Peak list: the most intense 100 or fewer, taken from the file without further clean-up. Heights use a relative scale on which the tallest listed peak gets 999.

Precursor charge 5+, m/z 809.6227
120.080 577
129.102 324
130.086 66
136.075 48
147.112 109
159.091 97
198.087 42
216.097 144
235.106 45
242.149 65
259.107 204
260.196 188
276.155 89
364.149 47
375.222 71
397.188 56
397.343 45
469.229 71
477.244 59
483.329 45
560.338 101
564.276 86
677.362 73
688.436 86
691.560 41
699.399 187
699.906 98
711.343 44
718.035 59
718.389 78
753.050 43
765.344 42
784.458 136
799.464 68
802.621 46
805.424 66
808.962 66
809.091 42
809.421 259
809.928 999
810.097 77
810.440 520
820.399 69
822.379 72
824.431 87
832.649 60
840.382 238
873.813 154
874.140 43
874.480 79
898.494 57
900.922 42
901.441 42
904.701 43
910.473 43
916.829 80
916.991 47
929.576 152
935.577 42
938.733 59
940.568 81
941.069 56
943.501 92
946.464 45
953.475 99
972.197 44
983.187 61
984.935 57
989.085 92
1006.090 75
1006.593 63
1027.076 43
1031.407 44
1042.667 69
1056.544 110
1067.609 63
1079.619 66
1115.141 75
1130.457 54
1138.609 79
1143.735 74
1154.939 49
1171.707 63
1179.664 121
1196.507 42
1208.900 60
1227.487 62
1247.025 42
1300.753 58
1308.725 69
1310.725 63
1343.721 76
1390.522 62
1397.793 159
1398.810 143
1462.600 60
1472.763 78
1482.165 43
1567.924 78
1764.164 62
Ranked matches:
#1 [Acetyl]-SFSGKYQLQSQENFEAFMKAIGLPEELIQKGKDIK 0.99
Molecular formula: C183H287N45O56S; Calculated monoisotopic mass: 4043.0714 Da; Precursor mass error: +1.4 ppm; Explained intensity: 47%; Cleavages seen: 21 of 34; Protein: Fatty acid-binding protein, liver (FABP1, P07148); Location: 2-36; Species: Homo sapiens; Measured neutral mass: 4043.077 Da; Residues whose order the peaks leave open: S1-S3, G4-Q7, Q9-Q11, N13-F14, K19-I21, G22-L23, I28-Q29, G31-K32
Fragment ions:
147.112: y1
260.196: y2
375.222: y3
560.338: y5
688.436: y6
929.576: y8
1042.667: y9
1171.707: y10
1300.753: y11
1397.793: y12
699.399: y12^2
1567.924: y14
784.458: y14^2
940.568: y17^2
1006.090: y18^2
1079.619: y19^2
1115.141: y20^2
1179.664: y21^2
873.813: y23^3
916.829: y24^3
364.149: b3
840.382: b7
953.475: b8
477.244: b8^2
129.102: y1-18
130.086: y1-17
799.464: y7-17
259.107: b2-18
822.379: b7-18
198.087: int. QS-18
216.097: int. QS
235.106: int. FS
242.149: int. QL
469.229: int. LPEE
483.329: int. LIQK
120.080: imm(F)
136.075: imm(Y)
699.906: y12^2 M+1
874.140: y23^3 M+1
874.480: y23^3 M+2
941.069: y17^2 M+1
1006.593: y18^2 M+1

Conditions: Sample source (organism): Homo sapiens. Experimental condition: clinical group: histologically normal; time: fetal; material: liver; extract: basic reversed-phase peptide fractionation; method: basic reversed-phase fractionation, LTQ Orbitrap Elite; fraction: 02. Digestion was done with trypsin. Tandem mass spectra were obtained by HCD.